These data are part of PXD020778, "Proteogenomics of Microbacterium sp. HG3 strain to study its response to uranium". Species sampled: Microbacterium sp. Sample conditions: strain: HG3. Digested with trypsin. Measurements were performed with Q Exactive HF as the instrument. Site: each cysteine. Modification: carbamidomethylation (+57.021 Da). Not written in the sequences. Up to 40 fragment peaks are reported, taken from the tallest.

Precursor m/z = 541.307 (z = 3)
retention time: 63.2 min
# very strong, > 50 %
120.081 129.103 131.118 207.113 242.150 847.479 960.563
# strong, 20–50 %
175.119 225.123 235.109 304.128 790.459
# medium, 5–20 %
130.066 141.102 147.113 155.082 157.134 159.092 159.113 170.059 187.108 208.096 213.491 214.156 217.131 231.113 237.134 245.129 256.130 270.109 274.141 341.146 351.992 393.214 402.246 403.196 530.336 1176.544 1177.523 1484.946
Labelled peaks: 120.081 imm F, 155.082 int GP, 159.113 int SV-CO, 175.119 y1, 187.108 int SV, 207.113 int FS-CO, 214.156 a2, 225.123 b2-NH3, 235.109 int FS, 242.150 b2, 256.130 int SSV-H2O, 274.141 int SSV, 402.246 y4, 530.336 y5, 790.459 y7, 847.479 y8, 960.563 y9
Sequences that fit: {"IQFSSVLGPYKGGLR": 0.99}
Mods: none | Cleavages seen: 7 of 14 | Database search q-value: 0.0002 | Observed mass: 1620.899 Da